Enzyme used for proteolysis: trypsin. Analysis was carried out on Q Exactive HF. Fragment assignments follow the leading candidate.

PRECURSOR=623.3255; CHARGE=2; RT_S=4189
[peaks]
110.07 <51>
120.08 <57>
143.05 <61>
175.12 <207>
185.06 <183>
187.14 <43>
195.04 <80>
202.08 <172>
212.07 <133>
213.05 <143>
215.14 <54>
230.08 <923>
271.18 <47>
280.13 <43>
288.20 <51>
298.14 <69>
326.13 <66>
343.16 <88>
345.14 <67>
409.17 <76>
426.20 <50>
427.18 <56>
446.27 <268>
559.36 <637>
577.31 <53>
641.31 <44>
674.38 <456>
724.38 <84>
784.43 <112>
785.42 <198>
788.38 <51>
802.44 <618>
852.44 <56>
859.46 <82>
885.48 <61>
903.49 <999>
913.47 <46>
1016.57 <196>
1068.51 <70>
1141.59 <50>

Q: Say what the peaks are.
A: 175.12 y1 +R | 288.20 y2 +L | 446.27 y4 +GT | 559.36 y5 +L | 674.38 y6 +D | 802.44 y7 +Q | 903.49 y8 +T | 1016.57 y9 +L | 230.08 b2 +DN | 343.16 b3 +L | 271.18 y2-NH3 | 784.43 y7-H2O | 785.42 y7-NH3 | 885.48 y8-H2O | 212.07 b2-H2O | 213.05 b2-NH3 | 326.13 b3-NH3 | 426.20 b4-H2O | 427.18 b4-NH3 | 202.08 a2 | 187.14 internal LT-CO | 215.14 internal LT | 345.14 internal TQD

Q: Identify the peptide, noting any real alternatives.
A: DNLTQDLGTLR - very strong

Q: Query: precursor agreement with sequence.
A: Calculation gives m/z 623.3253, hence an error of +0.3 ppm.

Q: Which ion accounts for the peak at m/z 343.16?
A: It is b3 at m/z 343.16: the first 3 residues (DNL), charge 1+.

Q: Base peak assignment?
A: The identity of the m/z 903.49 peak is y8: the last 8 residues (TQDLGTLR), charge 1+.

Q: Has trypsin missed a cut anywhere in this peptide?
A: No missed sites.